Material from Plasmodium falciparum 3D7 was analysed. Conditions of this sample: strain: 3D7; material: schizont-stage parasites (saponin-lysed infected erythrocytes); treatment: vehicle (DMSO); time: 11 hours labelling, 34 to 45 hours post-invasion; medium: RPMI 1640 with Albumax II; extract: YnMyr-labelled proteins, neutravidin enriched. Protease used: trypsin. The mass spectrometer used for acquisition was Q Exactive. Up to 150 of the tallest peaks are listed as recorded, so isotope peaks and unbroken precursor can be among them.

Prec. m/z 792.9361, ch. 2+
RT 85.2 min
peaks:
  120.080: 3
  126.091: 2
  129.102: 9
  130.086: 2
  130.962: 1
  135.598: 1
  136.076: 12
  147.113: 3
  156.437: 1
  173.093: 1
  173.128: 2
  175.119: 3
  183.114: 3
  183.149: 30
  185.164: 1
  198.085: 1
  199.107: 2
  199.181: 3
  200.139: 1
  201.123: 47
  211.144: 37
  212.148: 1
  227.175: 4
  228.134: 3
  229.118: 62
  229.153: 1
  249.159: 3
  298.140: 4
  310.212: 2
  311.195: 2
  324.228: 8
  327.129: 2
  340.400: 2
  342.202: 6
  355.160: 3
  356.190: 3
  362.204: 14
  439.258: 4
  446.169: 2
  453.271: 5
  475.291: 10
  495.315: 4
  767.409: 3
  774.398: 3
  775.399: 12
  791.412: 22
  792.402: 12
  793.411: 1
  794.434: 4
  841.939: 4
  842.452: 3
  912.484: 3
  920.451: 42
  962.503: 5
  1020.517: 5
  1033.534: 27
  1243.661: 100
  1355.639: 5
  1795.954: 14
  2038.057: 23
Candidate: DLLPLIEGC[Carbamidomethyl]VINTK - 0.99
Modifications: carbamidomethylation on C9 | Formula: C70H121N17O22S | Precursor error: -1.0 ppm | Matched intensity: 70% | Backbone bonds with an ion: 8 of 13 | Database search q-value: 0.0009 | From protein: ATP-dependent protease ATPase subunit ClpY (PF3D7_0907400, Q8I377) | Position in protein: 759-772 | Species: Plasmodium falciparum | Measured neutral mass: 1583.858 Da | Residues the ladder does not order: D1-L2, E7-V10, N12-T13
Fragment matches:
129.102  y1-H2O
130.086  y1-NH3
147.113  y1
183.149  internal LP-CO
199.181  internal LL-CO
200.139  internal IN-CO
201.123  a2
211.144  internal LP
212.148  internal LP M+1
227.175  internal LL
228.134  internal IN
229.118  b2
324.228  internal LLP
342.202  b3
362.204  y3
439.258  b4
446.169  internal EGC[Carbamidomethyl]V
453.271  internal PLIE
475.291  y4
920.451  y8
1033.534  y9
1243.661  y11